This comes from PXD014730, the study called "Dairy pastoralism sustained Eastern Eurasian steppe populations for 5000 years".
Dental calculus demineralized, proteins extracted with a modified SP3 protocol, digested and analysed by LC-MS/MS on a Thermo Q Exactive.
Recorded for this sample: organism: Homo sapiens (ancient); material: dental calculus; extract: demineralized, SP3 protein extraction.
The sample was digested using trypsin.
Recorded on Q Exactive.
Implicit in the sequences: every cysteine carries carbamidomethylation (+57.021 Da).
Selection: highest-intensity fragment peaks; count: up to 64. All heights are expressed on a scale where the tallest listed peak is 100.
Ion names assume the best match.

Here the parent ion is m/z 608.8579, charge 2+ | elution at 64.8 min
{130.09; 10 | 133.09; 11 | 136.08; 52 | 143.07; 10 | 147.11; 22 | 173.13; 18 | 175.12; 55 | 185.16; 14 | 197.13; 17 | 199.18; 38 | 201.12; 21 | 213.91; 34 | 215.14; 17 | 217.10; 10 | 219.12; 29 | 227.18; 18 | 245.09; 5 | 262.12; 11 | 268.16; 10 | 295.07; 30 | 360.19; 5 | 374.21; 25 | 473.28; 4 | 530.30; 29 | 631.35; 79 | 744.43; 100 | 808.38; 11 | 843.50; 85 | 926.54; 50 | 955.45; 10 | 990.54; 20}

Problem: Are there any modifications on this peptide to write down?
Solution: Yes, list oxidation on M3.

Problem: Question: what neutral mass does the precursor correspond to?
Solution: First m/z − 1.00728, then × 2: 1215.701 Da.

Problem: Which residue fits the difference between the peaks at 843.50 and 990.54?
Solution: A difference of 147.04 is observed; it matches methionine (M) with oxidation, residue mass 147.04.

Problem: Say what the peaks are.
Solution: 744.43 is b7+ | 843.50 is y8+ | 631.35 is y6+ | 175.12 is y1+ | 926.54 is y9-CH4SO+ | 199.18 is a2+ | 530.30 is y5+ | 374.21 is b3+ | 990.54 is y9+ | 227.18 is b2+ | 215.14 is internal LT | 197.13 is internal LT-H2O | 360.19 is internal LM(+15.99)V | 473.28 is b4+

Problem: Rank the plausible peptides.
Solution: LLM(+15.99)VLTGQGIR [99%]

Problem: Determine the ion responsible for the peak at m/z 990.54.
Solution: Peak m/z 990.54 -> y9+: the last 9 residues (MVLTGQGIR), charge 1+.

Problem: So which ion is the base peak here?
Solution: The identity of the m/z 744.43 peak is b7+: the first 7 residues (LLMVLTG), charge 1+.